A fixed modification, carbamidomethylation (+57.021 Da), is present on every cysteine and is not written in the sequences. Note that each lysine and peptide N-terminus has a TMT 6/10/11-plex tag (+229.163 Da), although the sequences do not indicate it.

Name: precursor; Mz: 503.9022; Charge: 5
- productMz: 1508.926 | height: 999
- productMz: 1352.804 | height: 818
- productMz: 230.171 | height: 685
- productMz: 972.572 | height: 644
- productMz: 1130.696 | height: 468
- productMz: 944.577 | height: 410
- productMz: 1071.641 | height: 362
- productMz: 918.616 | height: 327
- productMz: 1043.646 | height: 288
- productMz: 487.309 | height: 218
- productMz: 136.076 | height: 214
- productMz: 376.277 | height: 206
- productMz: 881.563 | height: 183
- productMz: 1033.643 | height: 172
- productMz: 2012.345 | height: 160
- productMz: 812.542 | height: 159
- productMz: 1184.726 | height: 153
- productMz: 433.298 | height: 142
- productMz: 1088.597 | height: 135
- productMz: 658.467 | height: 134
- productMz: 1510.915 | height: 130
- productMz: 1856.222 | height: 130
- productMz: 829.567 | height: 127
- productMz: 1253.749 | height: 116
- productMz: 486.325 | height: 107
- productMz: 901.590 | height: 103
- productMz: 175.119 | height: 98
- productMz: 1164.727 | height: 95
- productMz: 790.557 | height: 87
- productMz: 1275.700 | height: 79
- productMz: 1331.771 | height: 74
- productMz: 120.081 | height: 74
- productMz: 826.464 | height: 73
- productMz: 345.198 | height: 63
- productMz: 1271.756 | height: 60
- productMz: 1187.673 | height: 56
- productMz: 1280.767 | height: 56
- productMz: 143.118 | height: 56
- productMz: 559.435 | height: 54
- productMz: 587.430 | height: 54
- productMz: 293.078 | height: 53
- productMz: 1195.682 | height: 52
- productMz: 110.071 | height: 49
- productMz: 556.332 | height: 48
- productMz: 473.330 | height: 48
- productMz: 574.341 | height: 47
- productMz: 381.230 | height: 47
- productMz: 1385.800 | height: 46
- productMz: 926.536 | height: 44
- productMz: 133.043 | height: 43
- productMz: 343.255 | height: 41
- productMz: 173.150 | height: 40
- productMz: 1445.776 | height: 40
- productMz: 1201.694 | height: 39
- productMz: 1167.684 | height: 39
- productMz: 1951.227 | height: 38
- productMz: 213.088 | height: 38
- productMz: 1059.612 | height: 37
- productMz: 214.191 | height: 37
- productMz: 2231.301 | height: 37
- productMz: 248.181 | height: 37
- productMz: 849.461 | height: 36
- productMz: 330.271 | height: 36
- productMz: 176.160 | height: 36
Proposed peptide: KAPGCVLSNPDQKGK
Posterior probability: 99%
Mass error: -0.7 ppm | Intensity explained: 50% | Bonds covered: 13 of 14 | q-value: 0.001 | Protein match: Nuclear factor 1 C-type (NFIC, P08651) | Residues: 100-114 | Organism: Homo sapiens | Order not fixed by the main ion series: P3-G4
What each peak is: 230.17 -> tag ion, 972.57 -> b5, 1130.70 -> y6, 944.58 -> a5, 1071.64 -> b6, 918.62 -> y4, 1043.65 -> a6, 376.28 -> y1, 1033.64 -> y5, 812.54 -> b4, 1184.73 -> b7, 433.30 -> y2, 658.47 -> b2, 1253.75 -> b8-H2O, 901.59 -> y4-NH3, 790.56 -> y3, 1331.77 -> y8, 1271.76 -> b8, 559.44 -> a1, 587.43 -> b1, 1385.80 -> b9, 133.04 -> imm. C(cam)

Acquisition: The origin of the sample is Homo sapiens. Sample conditions: strain: iPSC line with NKX2-1 GFP and SFTPC tdTomato reporters; material: iPSC-derived alveolar epithelial type 2 cells; genotype: doxycycline-inducible KRAS G12D in AAVS1; extract: whole proteome; tmt mix: doxycycline vs vehicle. Digestion enzyme: trypsin. Spectra from Q Exactive HF-X. Fragment peaks have been charge-reduced to 1+ wherever their charge could be determined.